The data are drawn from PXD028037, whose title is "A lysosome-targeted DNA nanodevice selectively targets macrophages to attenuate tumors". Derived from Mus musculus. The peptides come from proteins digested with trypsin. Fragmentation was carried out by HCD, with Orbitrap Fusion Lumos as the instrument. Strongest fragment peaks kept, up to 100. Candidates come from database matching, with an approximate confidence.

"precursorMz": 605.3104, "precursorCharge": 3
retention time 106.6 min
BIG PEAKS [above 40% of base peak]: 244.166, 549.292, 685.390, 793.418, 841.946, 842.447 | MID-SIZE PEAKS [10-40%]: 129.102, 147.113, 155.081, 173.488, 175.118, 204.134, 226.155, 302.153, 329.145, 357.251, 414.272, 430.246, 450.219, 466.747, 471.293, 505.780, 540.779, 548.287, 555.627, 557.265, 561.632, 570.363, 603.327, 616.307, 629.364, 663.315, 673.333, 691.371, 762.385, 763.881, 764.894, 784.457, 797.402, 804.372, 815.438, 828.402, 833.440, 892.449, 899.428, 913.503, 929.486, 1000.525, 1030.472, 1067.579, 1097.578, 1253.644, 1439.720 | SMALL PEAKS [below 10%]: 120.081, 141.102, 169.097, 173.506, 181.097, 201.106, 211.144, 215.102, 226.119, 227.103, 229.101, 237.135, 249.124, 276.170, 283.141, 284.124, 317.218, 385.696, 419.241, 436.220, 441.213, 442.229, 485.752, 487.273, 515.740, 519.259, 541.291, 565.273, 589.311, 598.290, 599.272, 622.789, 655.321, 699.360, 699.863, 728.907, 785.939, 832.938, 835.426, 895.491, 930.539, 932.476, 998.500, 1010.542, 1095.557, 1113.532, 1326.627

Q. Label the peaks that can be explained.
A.
mz,ion
120.081,imm(F)
129.102,y1-H2O
147.113,y1
201.106,a2
226.155,y2-H2O
229.101,b2
244.166,y2
284.124,int(EGP)
302.153,int(PGF)
329.145,int(DVN)
357.251,y3
430.246,int(PGFK)
442.229,int(DVNL)
471.293,y4
505.780,y9^2
515.740,b10^2
561.632,y16^3
565.273,b11^2
570.363,y5
616.307,int(PGFKGE)
622.789,b12^2
663.315,b13-H2O^2
685.390,y6
691.371,y13^2
784.457,y7
793.418,y15^2
804.372,b8
832.938,y16-H2O^2
833.440,y16-NH3^2
841.946,y16^2
842.447,y16^2 M+1
895.491,y8-H2O
913.503,y8
1010.542,y9
1030.472,b10
1067.579,y10
1253.644,y12

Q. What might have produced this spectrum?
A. MPGFKGEGPEVDVNLPK
Certainty: 99%